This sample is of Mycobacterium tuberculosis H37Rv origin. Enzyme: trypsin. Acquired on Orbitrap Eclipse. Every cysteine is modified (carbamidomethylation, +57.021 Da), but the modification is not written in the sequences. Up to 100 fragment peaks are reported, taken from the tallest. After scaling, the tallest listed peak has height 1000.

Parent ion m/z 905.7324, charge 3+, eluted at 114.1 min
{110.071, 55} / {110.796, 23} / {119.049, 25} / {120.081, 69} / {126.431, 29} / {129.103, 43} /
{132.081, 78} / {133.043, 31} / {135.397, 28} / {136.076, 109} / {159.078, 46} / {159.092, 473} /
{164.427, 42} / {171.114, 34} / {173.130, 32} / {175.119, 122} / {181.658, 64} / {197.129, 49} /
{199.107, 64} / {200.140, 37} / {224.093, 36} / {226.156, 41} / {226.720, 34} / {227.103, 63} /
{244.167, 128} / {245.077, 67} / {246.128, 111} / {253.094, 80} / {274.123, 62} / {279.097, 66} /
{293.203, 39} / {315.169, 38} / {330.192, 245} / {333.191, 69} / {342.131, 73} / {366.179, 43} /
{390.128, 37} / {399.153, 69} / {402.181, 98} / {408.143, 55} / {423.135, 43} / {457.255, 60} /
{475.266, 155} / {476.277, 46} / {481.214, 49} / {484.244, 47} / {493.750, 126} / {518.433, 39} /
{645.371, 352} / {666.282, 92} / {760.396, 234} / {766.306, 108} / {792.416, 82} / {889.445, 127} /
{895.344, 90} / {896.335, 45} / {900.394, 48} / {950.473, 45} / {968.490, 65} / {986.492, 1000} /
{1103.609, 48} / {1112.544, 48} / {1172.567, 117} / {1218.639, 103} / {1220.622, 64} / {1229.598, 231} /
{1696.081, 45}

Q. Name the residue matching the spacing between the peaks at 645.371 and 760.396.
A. Taking the difference yields 115.025, in agreement with aspartate (D), residue mass 115.027.

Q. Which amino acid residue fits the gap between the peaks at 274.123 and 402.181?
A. The gap comes to 128.058. The residue that fits is glutamine (Q), residue mass 128.059.

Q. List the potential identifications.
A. CIQCGFEYDEALGWPEDGIAAGTR
Match confidence: 99%
Next best: n/a

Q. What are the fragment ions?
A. 986.49 [y10] | 159.09 [Imm-W] | 645.37 [y7] | 760.40 [y8] | 1229.60 [y12] | 475.27 [y5] | 889.45 [y9] | 493.75 [y10^2+] | 175.12 [y1] | 1172.57 [y11] | 246.13 [a2] | 136.08 [Imm-Y] | 766.31 [b6] | 402.18 [b3] | 895.34 [b7] | 342.13 [internal-PED] | 333.19 [y3] | 120.08 [Imm-F] | 399.15 [internal-PEDG] | 245.08 [internal-DE] | 279.10 [internal-YD] | 968.49 [y10-H2O] | 199.11 [internal-PE-CO] | 227.10 [internal-PE] | 274.12 [b2] | 457.26 [y5-H2O] | 408.14 [internal-EYD] | 159.08 [internal-GT] | 390.13 [internal-EYD-H2O] | 171.11 [internal-LG] | 133.04 [a1]

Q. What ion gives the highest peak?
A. The signal at m/z 986.492 corresponds to y10, namely the last 10 residues (PEDGIAAGTR), charge 1+.

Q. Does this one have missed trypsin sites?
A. The peptide contains none.